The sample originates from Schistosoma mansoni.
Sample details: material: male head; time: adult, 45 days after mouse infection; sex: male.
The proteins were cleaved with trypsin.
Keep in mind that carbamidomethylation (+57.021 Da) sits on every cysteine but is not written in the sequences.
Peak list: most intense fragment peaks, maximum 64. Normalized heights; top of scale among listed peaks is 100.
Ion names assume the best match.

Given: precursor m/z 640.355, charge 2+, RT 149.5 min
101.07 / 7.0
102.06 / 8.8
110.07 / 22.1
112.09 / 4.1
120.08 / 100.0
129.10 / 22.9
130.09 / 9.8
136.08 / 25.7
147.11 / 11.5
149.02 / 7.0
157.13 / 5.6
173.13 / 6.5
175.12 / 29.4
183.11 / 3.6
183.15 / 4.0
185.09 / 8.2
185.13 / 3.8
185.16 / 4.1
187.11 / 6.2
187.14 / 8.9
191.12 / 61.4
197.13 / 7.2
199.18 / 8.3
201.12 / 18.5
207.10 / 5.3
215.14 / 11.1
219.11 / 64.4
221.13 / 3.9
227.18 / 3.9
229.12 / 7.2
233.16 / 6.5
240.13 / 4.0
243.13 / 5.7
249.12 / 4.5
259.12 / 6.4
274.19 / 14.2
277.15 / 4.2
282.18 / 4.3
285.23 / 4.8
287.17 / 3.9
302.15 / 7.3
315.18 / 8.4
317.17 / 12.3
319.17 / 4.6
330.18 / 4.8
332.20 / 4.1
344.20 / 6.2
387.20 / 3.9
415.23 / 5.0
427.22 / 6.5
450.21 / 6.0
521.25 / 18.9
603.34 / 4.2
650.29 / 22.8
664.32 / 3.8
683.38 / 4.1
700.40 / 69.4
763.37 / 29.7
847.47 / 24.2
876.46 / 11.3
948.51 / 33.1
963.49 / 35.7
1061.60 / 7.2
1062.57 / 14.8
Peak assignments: y1 +R at 175.12; y2 +V at 274.19; y5 +SLE at 603.34; y6 +P at 700.40; y7 +F at 847.47; y8 +T at 948.51; y9 +L at 1061.60; b2 +AF at 219.11; b3 +L at 332.20; y6-NH3 at 683.38; b4-H2O at 415.23; a2 at 191.12; SL-CO internal at 173.13; SL-H2O internal at 183.11; PS internal at 185.09; LT-CO internal at 187.14; LT-H2O internal at 197.13; SL internal at 201.12; LT internal at 215.14; TF-CO internal at 221.13; EV internal at 229.12; LE internal at 243.13; TF internal at 249.12; PSLE internal at 427.22; E immonium at 102.06; R-NH3 immonium at 112.09; F immonium at 120.08
Leading candidate: AFLTFPSLEVR 99%
Formula: C61H94N14O16; Share of listed intensity explained: 59%; Backbone bonds with an ion: 7 of 10; Source protein: RRM domain-containing protein (A0A5K4EZF5); Species: Schistosoma mansoni; Residues the ladder does not order: A1-F2, S7-E9
Further peaks fit a co-eluting peptide: FAVSLLEAMSGR (2+, m/z 640.84): y3 at 319.17; y4 at 450.21; y5 at 521.25; y6 at 650.29; y7 at 763.37; y8 at 876.46; y9 at 963.49